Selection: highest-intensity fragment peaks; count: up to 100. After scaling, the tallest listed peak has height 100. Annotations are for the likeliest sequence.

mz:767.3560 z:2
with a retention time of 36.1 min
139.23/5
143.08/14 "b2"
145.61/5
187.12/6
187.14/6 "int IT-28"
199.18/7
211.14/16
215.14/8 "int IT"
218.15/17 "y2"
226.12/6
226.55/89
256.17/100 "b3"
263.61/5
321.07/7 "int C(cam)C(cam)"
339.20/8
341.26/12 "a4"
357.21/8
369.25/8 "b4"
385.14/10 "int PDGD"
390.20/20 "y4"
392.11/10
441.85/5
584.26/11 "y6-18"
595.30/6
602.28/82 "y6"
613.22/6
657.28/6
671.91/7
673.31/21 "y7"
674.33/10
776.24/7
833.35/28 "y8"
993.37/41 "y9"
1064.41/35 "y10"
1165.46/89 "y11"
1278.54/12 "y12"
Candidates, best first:
  AALITAC(cam)C(cam)APDGDAK (confident, 99%)
Modified residues: carbamidomethylation on C7 and carbamidomethylation on C8
Chemical formula: C62H104N18O23S2
Explained intensity: 71%
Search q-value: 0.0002
Precursor neutral mass: 1532.697 Da

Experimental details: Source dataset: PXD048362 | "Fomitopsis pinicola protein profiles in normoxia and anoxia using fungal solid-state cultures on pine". The sample was obtained from Fomitopsis pinicola. Proteolysis: trypsin. Instrument: Orbitrap Exploris 480.